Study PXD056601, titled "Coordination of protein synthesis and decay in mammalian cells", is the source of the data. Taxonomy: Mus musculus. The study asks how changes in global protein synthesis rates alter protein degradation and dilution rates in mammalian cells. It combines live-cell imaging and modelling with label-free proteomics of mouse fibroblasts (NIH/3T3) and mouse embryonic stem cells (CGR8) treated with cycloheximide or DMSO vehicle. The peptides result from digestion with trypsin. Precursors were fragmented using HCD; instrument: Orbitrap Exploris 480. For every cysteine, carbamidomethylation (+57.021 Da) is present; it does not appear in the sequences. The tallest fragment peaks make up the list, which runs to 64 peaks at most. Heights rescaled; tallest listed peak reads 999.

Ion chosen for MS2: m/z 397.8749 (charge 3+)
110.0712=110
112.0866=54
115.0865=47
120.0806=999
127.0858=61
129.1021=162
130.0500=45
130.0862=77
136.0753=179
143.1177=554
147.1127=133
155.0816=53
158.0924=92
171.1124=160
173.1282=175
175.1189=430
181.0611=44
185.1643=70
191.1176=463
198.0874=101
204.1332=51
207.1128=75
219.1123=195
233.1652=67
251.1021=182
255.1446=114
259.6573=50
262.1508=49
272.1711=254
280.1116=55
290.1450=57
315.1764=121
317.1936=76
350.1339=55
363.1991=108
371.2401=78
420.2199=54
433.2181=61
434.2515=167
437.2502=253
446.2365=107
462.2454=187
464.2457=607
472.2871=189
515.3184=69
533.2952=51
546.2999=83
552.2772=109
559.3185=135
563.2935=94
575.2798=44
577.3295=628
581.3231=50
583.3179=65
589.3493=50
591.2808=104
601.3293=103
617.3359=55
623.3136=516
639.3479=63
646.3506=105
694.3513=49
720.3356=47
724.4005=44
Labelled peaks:
- 175.12: y1
- 272.17: y2
- 371.24: y3
- 472.29: y4
- 601.33: y5
- 315.18: b3
- 158.09: b3^2
- 462.25: b4
- 720.34: b6
- 255.14: y2-NH3
- 583.32: y5-H2O
- 434.25: a4
- 112.09: imm R-NH3
- 120.08: imm F
Hits:
* RGTFEETVPR [99%]
Mods: none | Molecular formula: C51H82N16O17 | Matched intensity: 30% | Backbone bonds with an ion: 7 of 9 | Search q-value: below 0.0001 | Stretches of unproven order: R1-T3
Further peaks fit a co-eluting peptide: FRELAEEAAR (3+, m/z 397.88): y3 317.19, b3 433.22, y4 446.24, b4 546.30, y5 575.28, b5 617.34